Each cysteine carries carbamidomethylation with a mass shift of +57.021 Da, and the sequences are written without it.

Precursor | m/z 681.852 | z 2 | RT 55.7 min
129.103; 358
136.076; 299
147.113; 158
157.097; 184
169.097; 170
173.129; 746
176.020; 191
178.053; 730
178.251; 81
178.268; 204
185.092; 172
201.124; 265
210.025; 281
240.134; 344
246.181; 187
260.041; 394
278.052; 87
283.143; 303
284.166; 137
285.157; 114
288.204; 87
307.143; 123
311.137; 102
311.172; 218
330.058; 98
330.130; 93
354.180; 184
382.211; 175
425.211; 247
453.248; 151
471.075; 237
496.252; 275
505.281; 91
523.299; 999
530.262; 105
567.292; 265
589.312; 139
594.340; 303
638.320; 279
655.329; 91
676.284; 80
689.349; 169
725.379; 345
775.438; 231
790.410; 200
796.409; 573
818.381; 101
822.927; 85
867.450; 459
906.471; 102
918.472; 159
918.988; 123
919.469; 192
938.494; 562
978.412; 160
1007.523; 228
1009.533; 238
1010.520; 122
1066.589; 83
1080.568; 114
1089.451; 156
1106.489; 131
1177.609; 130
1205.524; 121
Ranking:
- (+43.01)-AAPAAAAAMAPPGPR - 90%
Molecular formula: C58H95N19O17S; Bonds covered: 9 of 14; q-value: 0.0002; Protein match: Dihydrolipoyllysine-residue acetyltransferase component of pyruvate dehydrogenase complex, mitochondrial (Dlat, Q8BMF4); Protein's organism: Mus musculus
Ions assigned:
y5: 523.299
y8: 796.409
y10: 938.494
y9: 867.450
y7: 725.379
internal-APA: 240.134
b3: 283.143
y6: 594.340
b8: 638.320
b6: 496.252
b7: 567.292
b5: 425.211
y11: 1009.533
internal-APAA: 311.172
b4: 354.180
internal-PAAAA: 382.211
internal-PAAAAA: 453.248
y13²⁺: 589.312
y13: 1177.609
y12: 1080.568
internal-AAAA: 285.157

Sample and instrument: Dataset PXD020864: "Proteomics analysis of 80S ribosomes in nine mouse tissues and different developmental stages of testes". Sample from Mus musculus. Experimental condition: material: kidney; time: adult; extract: 80S ribosome (monosome) proteins. Peptides were generated by digestion with trypsin. Acquisition details: instrument Orbitrap Fusion Lumos, fragmentation HCD.